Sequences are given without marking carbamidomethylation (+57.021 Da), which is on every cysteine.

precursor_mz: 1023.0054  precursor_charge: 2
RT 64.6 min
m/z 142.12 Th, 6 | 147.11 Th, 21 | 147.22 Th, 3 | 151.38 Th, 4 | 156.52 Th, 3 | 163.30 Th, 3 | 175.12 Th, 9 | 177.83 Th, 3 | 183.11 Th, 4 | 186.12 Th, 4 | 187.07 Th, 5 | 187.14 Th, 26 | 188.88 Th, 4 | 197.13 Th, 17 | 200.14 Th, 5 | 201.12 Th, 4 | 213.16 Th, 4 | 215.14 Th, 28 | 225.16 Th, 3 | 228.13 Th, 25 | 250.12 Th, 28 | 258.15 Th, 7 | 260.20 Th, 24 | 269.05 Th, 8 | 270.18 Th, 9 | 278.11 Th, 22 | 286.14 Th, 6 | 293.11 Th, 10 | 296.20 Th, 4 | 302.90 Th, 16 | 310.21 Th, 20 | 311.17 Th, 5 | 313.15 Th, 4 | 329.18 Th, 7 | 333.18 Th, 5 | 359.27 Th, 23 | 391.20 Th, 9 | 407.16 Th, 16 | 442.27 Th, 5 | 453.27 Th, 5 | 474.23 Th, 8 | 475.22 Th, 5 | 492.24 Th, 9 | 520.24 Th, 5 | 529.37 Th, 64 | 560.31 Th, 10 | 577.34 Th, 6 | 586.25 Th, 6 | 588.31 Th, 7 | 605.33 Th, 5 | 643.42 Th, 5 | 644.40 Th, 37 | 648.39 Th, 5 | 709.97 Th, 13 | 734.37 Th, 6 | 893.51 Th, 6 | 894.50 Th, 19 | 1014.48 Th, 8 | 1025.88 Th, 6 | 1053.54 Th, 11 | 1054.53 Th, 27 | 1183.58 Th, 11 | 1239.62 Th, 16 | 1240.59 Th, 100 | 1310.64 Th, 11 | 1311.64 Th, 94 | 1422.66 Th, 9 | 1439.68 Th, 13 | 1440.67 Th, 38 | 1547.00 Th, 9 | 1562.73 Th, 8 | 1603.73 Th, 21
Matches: {"LTINYEAGECSYN[+0.9840]GIVLK": "98%"}
Formula: C90H141N21O31S | Precursor mass error: +6.8 ppm | Intensity explained: 75% | Backbone bonds with an ion: 12 of 17 | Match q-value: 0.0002 | Protein: Pyruvate, phosphate dikinase (ppdK, A0A0B7GVS2) | Precursor neutral mass: 2043.996 Da | Order not fixed by the main ion series: L1-T2, I3-N4, G8-E9, S11-Y12, G14-I15
Annotation:
ion	m/z
y11	1240.59
y12	1311.64
y5	529.37
y13	1440.67
y6	644.40
NY-CO internal	250.12
b2	215.14
y9	1054.53
a2	187.14
IN internal	228.13
y2	260.20
y3	359.27
NY internal	278.11
y14	1603.73
y1	147.11
b3-H2O	310.21
y8	894.50
b2-H2O	197.13
NYE internal	407.16
YE internal	293.11
TINY internal	492.24
GIV internal	270.18
INY internal	391.20
y13-H2O	1422.66
TIN internal	329.18
b5-NH3	588.31
N[+0.9840]GI internal	286.14
a5	577.34
b6	734.37
TIN-H2O internal	311.17
b4	442.27
GE internal	187.07
b5	605.33
IN-CO internal	200.14
INYE internal	520.24
IV internal	213.16

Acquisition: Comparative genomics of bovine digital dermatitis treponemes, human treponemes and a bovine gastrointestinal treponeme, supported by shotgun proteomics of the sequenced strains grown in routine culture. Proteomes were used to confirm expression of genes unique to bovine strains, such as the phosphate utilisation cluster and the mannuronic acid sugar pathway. The sample: organism: Treponema phagedenis; material: cell pellet. The proteins had been digested by trypsin. The experiment used Q Exactive as its mass spectrometer.